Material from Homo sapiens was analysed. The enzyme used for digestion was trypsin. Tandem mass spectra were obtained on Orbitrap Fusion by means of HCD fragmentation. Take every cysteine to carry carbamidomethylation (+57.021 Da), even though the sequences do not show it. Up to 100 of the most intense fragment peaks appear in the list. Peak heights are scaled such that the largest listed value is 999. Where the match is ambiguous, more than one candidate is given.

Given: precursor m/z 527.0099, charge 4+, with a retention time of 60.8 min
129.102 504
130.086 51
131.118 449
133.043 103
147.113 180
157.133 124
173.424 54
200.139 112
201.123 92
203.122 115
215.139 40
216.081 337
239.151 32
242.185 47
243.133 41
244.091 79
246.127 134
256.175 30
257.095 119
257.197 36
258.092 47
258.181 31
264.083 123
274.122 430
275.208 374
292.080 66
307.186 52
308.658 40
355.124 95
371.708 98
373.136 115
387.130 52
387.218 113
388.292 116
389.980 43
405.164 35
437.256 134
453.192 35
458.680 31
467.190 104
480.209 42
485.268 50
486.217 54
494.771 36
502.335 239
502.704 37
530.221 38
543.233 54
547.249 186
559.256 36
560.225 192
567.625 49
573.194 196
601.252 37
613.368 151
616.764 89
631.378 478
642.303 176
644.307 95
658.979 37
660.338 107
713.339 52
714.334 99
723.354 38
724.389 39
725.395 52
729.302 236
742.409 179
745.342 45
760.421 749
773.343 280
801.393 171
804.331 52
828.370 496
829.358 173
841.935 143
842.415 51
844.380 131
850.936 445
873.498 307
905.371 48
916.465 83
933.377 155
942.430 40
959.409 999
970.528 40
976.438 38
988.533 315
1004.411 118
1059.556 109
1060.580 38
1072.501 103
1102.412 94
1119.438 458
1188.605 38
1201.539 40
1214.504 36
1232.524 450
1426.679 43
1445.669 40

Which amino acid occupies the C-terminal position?
K = lysine.

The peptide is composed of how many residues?
Peptide length = 17 residues.

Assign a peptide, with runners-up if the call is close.
LCMVRPCEADLEENIKK
Estimated confidence: 99%

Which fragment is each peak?
| m/z | ion |
|---|---|
| 129.102 | y1-18 |
| 130.086 | y1-17 |
| 133.043 | immonium C(cam) |
| 147.113 | y1 |
| 215.139 | int(LE-28) |
| 242.185 | int(IK) |
| 243.133 | int(LE) |
| 244.091 | int(EN) |
| 246.127 | a2 |
| 256.175 | int(VR) |
| 257.197 | y2-18 |
| 258.092 | int(PC) |
| 258.181 | y2-17 |
| 264.083 | int(CM-28) |
| 274.122 | b2 |
| 275.208 | y2 |
| 292.080 | int(CM) |
| 307.186 | y5-18(2+) |
| 355.124 | int(EEN-18) |
| 371.708 | y6-18(2+) |
| 373.136 | int(EEN) |
| 387.218 | int(MVR) |
| 388.292 | y3 |
| 405.164 | b3 |
| 437.256 | y7(2+) |
| 485.268 | int(ENIK) |
| 486.217 | b4-18 |
| 494.771 | y8(2+) |
| 502.335 | y4 |
| 543.233 | int(RPCE) |
| 547.249 | int(CMVR) |
| 559.256 | b9(2+) |
| 567.625 | y14(3+) |
| 573.194 | int(PCEAD) |
| 613.368 | y5-18 |
| 616.764 | b10(2+) |
| 631.378 | y5 |
| 660.338 | b5 |
| 723.354 | y12(2+) |
| 742.409 | y6-18 |
| 760.421 | y6 |
| 801.393 | y13(2+) |
| 841.935 | y14-18(2+) |
| 842.415 | y14-17(2+) |
| 850.936 | y14(2+) |
| 873.498 | y7 |
| 916.465 | y15(2+) |
| 970.528 | y8-18 |
| 988.533 | y8 |
| 1059.556 | y9 |
| 1188.605 | y10 |
| 1214.504 | b10-18 |
| 1232.524 | b10 |